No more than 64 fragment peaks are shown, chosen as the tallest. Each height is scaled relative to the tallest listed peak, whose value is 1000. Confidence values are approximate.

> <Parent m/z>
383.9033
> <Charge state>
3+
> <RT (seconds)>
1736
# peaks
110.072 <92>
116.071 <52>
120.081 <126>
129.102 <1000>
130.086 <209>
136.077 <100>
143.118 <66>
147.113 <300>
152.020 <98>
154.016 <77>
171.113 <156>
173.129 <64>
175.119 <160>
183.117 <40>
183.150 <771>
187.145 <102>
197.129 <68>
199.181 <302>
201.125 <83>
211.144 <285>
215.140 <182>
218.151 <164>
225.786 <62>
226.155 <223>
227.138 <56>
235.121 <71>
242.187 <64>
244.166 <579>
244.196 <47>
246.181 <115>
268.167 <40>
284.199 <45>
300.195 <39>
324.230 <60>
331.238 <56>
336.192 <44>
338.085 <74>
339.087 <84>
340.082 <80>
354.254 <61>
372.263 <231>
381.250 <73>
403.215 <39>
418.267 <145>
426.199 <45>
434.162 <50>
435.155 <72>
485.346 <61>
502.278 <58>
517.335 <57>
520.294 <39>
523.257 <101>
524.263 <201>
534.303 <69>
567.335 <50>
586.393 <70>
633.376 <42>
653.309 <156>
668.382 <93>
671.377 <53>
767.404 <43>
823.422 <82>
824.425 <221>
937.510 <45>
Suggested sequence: VPHSVLVSLAK 99%
Elemental formula: C53H92N14O14
Error: -3.2 ppm
Matched intensity: 28%
Measured neutral mass: 1148.688 Da
Order not fixed by the main ion series: V1-P2, H3-V5
Fragment annotation:
110.07 immonium H
129.10 y1-18
130.09 y1-17
147.11 y1
197.13 b2
201.13 y2-17
218.15 y2
331.24 y3
403.22 b4-18
418.27 y4
502.28 b5-18
517.34 y5
520.29 b5
633.38 b6

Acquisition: Proteins were proteolysed with trypsin. Fragmentation by HCD.